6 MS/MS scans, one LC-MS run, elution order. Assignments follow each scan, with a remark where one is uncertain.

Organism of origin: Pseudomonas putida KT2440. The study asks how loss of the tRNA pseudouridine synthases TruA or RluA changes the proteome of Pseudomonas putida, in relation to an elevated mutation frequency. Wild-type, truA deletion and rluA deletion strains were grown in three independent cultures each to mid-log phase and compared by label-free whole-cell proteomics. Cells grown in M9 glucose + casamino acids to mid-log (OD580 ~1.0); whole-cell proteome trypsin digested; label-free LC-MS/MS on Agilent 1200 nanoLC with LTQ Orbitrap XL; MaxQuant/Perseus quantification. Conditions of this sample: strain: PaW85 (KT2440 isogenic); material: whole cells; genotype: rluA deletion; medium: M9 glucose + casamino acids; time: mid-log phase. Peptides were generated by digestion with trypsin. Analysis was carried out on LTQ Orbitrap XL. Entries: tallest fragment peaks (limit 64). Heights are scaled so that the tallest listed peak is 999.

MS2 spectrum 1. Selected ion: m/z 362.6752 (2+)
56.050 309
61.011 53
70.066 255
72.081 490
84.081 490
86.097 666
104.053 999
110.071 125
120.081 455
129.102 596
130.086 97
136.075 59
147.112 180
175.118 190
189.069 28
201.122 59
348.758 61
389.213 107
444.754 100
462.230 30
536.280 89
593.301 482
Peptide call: MGFGGQK
Match confidence: fairly high
PTMs: none | Matched intensity: 60% | Neutral mass: 723.336 Da | Residues whose order the peaks leave open: G4-Q6
Fragment matches:
56.050 309 unknown
61.011 53 unknown
70.066 255 unknown
72.081 490 unknown
84.081 490 imm(K-NH3)
86.097 666 unknown
104.053 999 imm(M)
110.071 125 unknown
120.081 455 imm(F)
129.102 596 y1-H2O
130.086 97 y1-NH3
136.075 59 unknown
147.112 180 y1
175.118 190 unknown
189.069 28 b2
201.122 59 unknown
348.758 61 unknown
389.213 107 y4
444.754 100 unknown
462.230 30 unknown
536.280 89 y5
593.301 482 y6

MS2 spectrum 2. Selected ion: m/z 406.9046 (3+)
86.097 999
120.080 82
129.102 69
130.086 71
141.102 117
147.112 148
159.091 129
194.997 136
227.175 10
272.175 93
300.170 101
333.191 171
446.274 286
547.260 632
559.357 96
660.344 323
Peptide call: ARFGDLILWK
Match confidence: fairly high
PTMs: none | Matched intensity: 93% | Neutral mass: 1217.692 Da | Residues whose order the peaks leave open: A1-D5
Fragment matches:
86.097 999 imm(L/I)
120.080 82 imm(F)
129.102 69 y1-H2O
130.086 71 y1-NH3
141.102 117 unknown
147.112 148 y1
159.091 129 imm(W)
194.997 136 unknown
227.175 10 internal LI
272.175 93 internal LW-CO
300.170 101 internal LW
333.191 171 y2
446.274 286 y3
547.260 632 b5
559.357 96 y4
660.344 323 b6

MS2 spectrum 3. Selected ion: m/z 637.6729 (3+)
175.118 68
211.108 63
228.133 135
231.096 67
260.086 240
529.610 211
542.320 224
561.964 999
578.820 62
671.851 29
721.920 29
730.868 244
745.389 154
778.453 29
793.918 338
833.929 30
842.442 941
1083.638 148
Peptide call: VQPPFADAAALEAEVARR
Match confidence: fairly high
PTMs: none | Matched intensity: 76% | Neutral mass: 1909.997 Da | Residues whose order the peaks leave open: V1-Q2, A6-D7, A8-R17
Fragment matches:
175.118 68 y1
211.108 63 b2-NH3
228.133 135 b2
231.096 67 unknown
260.086 240 unknown
529.610 211 y15(3+)
542.320 224 unknown
561.964 999 y16(3+)
578.820 62 y11(2+)
671.851 29 y13(2+)
721.920 29 unknown
730.868 244 unknown
745.389 154 y14(2+)
778.453 29 unknown
793.918 338 y15(2+)
833.929 30 y16-NH3(2+)
842.442 941 y16(2+)
1083.638 148 unknown

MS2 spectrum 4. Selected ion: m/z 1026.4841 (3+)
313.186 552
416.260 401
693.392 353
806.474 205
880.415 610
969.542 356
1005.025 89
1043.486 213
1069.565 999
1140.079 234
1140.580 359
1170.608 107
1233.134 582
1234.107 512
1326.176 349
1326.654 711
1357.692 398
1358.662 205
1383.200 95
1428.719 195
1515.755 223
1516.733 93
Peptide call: unknown
Neutral mass: 3076.430 Da

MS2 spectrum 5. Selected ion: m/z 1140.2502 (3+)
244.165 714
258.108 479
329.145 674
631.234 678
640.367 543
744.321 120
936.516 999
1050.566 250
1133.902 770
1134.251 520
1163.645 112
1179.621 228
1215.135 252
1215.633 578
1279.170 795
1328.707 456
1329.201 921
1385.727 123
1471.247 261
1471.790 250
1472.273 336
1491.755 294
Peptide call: QEAFGDLVQSSFYEAVVEQKLNPAGAPAVEPK
Match confidence: fairly high
PTMs: none | Matched intensity: 52% | Neutral mass: 3417.729 Da | Residues whose order the peaks leave open: Q1-E2, G5-K20, P23-A26, P27-E30, P31-K32
Fragment matches:
244.165 714 y2
258.108 479 b2
329.145 674 b3
631.234 678 b6-NH3
640.367 543 y6
744.321 120 b7-NH3
936.516 999 y10
1050.566 250 y11
1133.902 770 unknown
1134.251 520 precursor-H2O(3+)
1163.645 112 y12
1179.621 228 unknown
1215.135 252 unknown
1215.633 578 unknown
1279.170 795 unknown
1328.707 456 unknown
1329.201 921 unknown
1385.727 123 unknown
1471.247 261 unknown
1471.790 250 unknown
1472.273 336 y28(2+)
1491.755 294 unknown

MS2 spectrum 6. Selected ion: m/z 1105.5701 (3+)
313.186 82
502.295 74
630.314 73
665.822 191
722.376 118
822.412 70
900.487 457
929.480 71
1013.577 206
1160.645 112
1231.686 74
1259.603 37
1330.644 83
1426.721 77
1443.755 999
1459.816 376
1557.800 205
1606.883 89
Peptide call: NTQGGSVQQTM[+15.9949]LAIQALNPDAFIGNNINQLK
Match confidence: low
Neutral mass: 3313.688 Da
Fragment matches:
313.186 82 internal AIQ
502.295 74 y4
630.314 73 unknown
665.822 191 unknown
722.376 118 y13(2+)
822.412 70 unknown
900.487 457 y8
929.480 71 unknown
1013.577 206 y9
1160.645 112 y10
1231.686 74 y11
1259.603 37 unknown
1330.644 83 unknown
1426.721 77 y13-NH3
1443.755 999 y13
1459.816 376 unknown
1557.800 205 y14
1606.883 89 unknown